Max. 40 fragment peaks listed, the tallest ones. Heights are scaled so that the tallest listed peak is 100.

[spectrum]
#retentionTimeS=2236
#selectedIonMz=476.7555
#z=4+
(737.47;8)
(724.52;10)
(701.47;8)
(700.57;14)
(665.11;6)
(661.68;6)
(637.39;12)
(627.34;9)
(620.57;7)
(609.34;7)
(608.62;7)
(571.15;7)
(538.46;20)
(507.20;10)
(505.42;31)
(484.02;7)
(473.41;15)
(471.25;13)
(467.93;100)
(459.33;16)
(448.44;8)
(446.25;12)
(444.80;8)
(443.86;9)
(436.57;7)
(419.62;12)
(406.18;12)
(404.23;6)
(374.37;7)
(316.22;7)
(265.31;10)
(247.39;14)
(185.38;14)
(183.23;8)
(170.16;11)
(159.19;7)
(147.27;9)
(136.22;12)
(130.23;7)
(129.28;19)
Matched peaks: Y immonium (136.22) | y1 (147.27) | a2 (265.31) | b3-H2O (374.37) | y11+++ (406.18) | y12+++ (443.86) | y4 (473.41) | b4 (505.42) | y11++ (608.62) | y12++ (665.11) | y13++ (700.57)
Best candidate: EYVIALHM[+15.9949]TTAGKPTQK
Est. probability: 90%
Modified residues: oxidation on M8 | Formula: C84H138N22O26S | Bonds covered: 5 of 16 | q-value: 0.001 | Protein match: Recoverin (Rcvrn, P34057) | Species: Mus musculus | Order taken from the database: E1-I4, H7-K13, P14-Q16

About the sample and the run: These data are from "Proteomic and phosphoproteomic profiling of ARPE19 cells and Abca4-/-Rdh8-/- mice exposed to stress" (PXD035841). Organisms in this study: Homo sapiens and Mus musculus. Enzymatic digestion was performed using trypsin. Fragmentation was carried out by HCD, with Orbitrap Fusion Lumos as the instrument. The fragment scans are low resolution (about ±0.5 m/z).